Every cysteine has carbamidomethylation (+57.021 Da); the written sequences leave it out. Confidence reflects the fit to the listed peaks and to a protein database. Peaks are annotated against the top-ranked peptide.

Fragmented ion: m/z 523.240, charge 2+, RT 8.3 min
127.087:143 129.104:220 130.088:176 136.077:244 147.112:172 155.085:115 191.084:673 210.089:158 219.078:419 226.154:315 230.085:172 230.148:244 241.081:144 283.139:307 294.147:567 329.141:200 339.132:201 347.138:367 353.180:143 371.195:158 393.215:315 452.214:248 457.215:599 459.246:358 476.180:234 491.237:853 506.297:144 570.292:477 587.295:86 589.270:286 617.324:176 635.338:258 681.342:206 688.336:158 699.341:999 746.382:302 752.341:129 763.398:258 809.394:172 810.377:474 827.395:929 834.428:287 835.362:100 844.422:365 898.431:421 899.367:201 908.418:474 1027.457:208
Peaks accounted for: 147.11 (y1+ +K), 294.15 (y2+ +M(+15.99)), 457.22 (y3+ +Y), 570.29 (y4+ +L), 699.34 (y5+ +E), 827.40 (y6+ +Q), 898.43 (y7+ +A), 219.08 (b2+ +M(+15.99)A), 347.14 (b3+ +Q), 476.18 (b4+ +E), 589.27 (b5+ +L), 752.34 (b6+ +Y), 899.37 (b7+ +M(+15.99)), 130.09 (y1-NH3+), 230.15 (y2-CH4SO+), 393.22 (y3-CH4SO+), 506.30 (y4-CH4SO+), 635.34 (y5-CH4SO+), 763.40 (y6-CH4SO+), 809.39 (y6-H2O+), 810.38 (y6-NH3+), 834.43 (y7-CH4SO+), 283.14 (b3-CH4SO+), 835.36 (b7-CH4SO+), 191.08 (a2+), 491.24 (p-CH4SO++), 353.18 (int QEL-H2O), 371.20 (int QEL), 136.08 (Y immonium)
Sequence: M(+15.99)AQELYM(+15.99)K
Confidence: 99%
Modified residues: oxidation on M1 and oxidation on M7
Elemental formula: C44H72N10O15S2
Calculated mass: 1044.4620 Da
Bonds covered: 7 of 7
Protein's organism: Mus musculus
Order not fixed by the main ion series: none

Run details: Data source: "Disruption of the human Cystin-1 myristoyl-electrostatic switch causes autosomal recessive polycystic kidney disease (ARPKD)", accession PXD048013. The origin of the sample is Mus musculus. Conditions of this sample: material: tandem affinity purification eluate from stable cell line lysate. Cleavage enzyme: trypsin. These spectra were measured on TripleTOF 5600.